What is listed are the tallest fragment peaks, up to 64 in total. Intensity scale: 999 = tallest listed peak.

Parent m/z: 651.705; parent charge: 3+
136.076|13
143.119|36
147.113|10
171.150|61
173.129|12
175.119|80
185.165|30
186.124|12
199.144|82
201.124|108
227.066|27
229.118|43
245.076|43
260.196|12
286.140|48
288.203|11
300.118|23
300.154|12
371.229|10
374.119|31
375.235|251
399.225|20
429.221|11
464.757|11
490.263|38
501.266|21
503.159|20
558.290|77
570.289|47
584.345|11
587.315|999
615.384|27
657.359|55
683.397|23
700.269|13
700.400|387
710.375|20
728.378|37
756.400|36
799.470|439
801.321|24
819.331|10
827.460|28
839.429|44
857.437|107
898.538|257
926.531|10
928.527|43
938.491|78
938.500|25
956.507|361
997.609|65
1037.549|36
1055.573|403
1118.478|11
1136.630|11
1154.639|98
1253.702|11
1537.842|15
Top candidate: DLGLGKGDTVVVVLPDSIR
Est. probability: 99%
Molecular formula: C86H149N23O28
Explained intensity: 84%
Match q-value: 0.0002
Protein match: Cystathionine beta-synthase (BJF96_g3235, A0A444RSI8)
Precursor neutral mass: 1952.093 Da
Ions assigned:
136.076|13 = ?
143.119|36 = ?
147.113|10 = ?
171.150|61 = int. VV-CO
173.129|12 = ?
175.119|80 = y1
185.165|30 = ?
186.124|12 = int. GK
199.144|82 = int. VV
201.124|108 = a2
227.066|27 = ?
229.118|43 = b2
245.076|43 = ?
260.196|12 = ?
286.140|48 = b3
288.203|11 = y2
300.118|23 = int. PDS
300.154|12 = ?
371.229|10 = a4
374.119|31 = ?
375.235|251 = y3
399.225|20 = b4
429.221|11 = b9²⁺
464.757|11 = ?
490.263|38 = y4
501.266|21 = ?
503.159|20 = ?
558.290|77 = ?
570.289|47 = y5-NH3
584.345|11 = b6
587.315|999 = y5
615.384|27 = ?
657.359|55 = ?
683.397|23 = ?
700.269|13 = ?
700.400|387 = y6
710.375|20 = ?
728.378|37 = ?
756.400|36 = ?
799.470|439 = y7
801.321|24 = ?
819.331|10 = ?
827.460|28 = ?
839.429|44 = b9-H2O
857.437|107 = b9
898.538|257 = y8
926.531|10 = ?
928.527|43 = ?
938.491|78 = b10-H2O
938.500|25 = ?
956.507|361 = b10
997.609|65 = y9
1037.549|36 = ?
1055.573|403 = b11
1118.478|11 = ?
1136.630|11 = b12-H2O
1154.639|98 = b12
1253.702|11 = b13
1537.842|15 = ?

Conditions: The sample was prepared from Verticillium dahliae JR2. Experimental condition: strain: JR2; material: mycelium; medium: simulated xylem medium; time: 2 days; extract: GFP pull-down eluate. Digestion protease: trypsin. Acquisition was done on Q Exactive HF. Multiply charged fragments may be listed at their singly charged m/z, since the data were charge-deconvoluted.